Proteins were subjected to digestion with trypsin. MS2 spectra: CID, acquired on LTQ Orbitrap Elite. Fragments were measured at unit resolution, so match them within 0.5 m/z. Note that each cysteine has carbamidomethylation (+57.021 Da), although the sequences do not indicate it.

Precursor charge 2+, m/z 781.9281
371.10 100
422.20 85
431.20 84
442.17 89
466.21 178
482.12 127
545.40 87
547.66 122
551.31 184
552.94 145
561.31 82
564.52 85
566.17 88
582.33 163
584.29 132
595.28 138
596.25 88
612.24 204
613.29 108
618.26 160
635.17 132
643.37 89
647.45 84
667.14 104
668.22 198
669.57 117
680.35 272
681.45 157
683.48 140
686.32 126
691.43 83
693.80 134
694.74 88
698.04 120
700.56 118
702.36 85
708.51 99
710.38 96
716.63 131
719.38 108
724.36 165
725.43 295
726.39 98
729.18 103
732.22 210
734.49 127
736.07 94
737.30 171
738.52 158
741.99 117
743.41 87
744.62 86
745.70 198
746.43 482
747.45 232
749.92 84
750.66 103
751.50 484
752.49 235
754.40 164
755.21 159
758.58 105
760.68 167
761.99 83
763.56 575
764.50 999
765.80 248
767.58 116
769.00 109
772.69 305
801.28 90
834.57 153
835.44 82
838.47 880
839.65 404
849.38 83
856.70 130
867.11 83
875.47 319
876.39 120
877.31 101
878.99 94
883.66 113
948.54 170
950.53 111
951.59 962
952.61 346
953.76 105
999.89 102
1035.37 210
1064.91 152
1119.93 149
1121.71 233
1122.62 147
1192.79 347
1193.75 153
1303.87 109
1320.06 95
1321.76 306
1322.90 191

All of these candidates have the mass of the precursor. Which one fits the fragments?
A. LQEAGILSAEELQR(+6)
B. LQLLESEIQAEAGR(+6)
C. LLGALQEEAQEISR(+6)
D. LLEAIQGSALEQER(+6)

A, i.e. LQEAGILSAEELQR(+6).

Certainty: confident
Peak identities:
- 951.59: y8+
- 838.47: y7+
- 751.50: y6+
- 839.65: y7+ isotope
- 1192.79: y11+
- 952.61: y8+ isotope
- 1321.76: y12+
- 772.69: parent-H2O++
- 725.43: b7+
- 680.35: y5+
- 752.49: y6+ isotope
- 1121.71: y10+
- 1322.90: y12+ isotope
- 551.31: y4+
- 681.45: y5+ isotope
- 1193.75: y11+ isotope
- 1122.62: y10+ isotope
- 595.28: b6-NH3+
- 726.39: b7+ isotope
- 422.20: y3+